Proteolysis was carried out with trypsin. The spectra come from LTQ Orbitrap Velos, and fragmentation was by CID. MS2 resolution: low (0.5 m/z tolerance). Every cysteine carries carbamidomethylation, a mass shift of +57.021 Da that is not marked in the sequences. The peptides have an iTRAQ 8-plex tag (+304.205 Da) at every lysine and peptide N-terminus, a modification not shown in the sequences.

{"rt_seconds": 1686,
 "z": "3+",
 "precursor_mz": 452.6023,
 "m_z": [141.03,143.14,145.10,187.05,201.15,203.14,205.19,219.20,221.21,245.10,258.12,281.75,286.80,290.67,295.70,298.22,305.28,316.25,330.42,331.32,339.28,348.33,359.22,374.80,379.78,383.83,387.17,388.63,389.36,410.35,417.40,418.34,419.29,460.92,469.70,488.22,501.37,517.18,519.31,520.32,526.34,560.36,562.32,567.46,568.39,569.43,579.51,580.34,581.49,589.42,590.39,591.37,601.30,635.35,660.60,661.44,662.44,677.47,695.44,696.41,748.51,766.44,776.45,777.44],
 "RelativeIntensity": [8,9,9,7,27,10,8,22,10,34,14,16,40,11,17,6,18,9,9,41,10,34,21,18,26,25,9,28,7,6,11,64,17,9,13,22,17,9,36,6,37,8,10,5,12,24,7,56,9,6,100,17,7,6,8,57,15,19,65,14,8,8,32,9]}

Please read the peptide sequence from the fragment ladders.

The precursor is at m/z 452.6023, its charge is 3+, and its neutral mass is 1354.785 Da.

Reading from the C-terminal end, the y series starts at water plus a proton (19.018):
y2 580.34: +561.32 = a gap (could be E + K(+304.21), in either order)
y3 695.44: +115.10 = D
y4 766.44: +71.00 = A
How far from the last y ion to MH+? 589.35 = a gap (could be E + R, or V + W, after taking off the terminal +304.21, in either order)

With a proton (1.007) as the starting point, the b ladder from the N-terminus reads:
b1 418.34: +417.33 = L/I with the terminal +304.21
b2 519.31: +100.97 = T
b3 590.39: +71.08 = A
b4 661.44: +71.05 = A
b5 776.45: +115.01 = D
The last b ion falls 561.33 short of MH+ minus water, which corresponds to a gap (could be E + K(+304.21), in either order)

That gives LTAAD{561.32}; these steps do not settle the rest. L stands for leucine or isoleucine, which have the same mass.

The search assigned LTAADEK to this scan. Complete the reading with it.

- EK(itraq8): calculated 561.343, observed 561.32
Whole peptide: calculated 1354.792 Da, measured 1354.785.

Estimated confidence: 90%
Runners-up: ITAADEK	5%
Peaks accounted for for the first candidate:
290.67,y2²⁺
331.32,b4²⁺
348.33,y3²⁺
379.78,b5-H2O²⁺
383.83,y4²⁺
410.35,y5-H2O²⁺
418.34,b1
469.70,y6²⁺
501.37,b2-H2O
519.31,b2
520.32,b2 iso1
562.32,y2-H2O or a3
580.34,y2
581.49,y2 iso1
590.39,b3
591.37,b3 iso1
661.44,b4
662.44,b4 iso1
695.44,y3
696.41,y3 iso1
766.44,y4
776.45,b5
777.44,b5 iso1